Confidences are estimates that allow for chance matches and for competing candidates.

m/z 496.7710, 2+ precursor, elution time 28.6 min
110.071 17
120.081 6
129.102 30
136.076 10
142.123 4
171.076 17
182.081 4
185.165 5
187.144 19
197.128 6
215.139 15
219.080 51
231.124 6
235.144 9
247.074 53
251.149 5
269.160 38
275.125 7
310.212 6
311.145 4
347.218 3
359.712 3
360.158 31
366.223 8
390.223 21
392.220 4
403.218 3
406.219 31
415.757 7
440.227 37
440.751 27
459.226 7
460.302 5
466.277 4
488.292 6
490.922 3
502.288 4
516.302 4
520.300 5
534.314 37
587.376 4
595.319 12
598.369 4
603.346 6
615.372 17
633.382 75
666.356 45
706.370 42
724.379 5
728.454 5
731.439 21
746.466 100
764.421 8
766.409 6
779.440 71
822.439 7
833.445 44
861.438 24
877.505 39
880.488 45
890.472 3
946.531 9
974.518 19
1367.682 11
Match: DMLVKHHL
ID confidence: 99%
Modified residues: none | Elemental formula: C44H73N13O11S | Intensity explained: 52% | Measured neutral mass: 991.527 Da | Stretches of unproven order: none
Fragment matches: 110.071 is H immonium, 219.080 is a2, 247.074 is b2, 251.149 is y2-H2O, 269.160 is y2, 275.125 is int(HH), 360.158 is b3, 403.218 is int(KHH), 406.219 is y3, 459.226 is b4, 502.288 is int(VKHH), 516.302 is y4-H2O, 534.314 is y4, 633.382 is y5, 706.370 is b6-H2O, 724.379 is b6, 746.466 is y6, 833.445 is a7, 861.438 is b7, 877.505 is y7

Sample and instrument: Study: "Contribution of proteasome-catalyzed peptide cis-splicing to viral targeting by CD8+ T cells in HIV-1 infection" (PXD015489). The material is from Homo sapiens. The peptides were not produced by a protease digestion step. MS instrument: Orbitrap Fusion Lumos.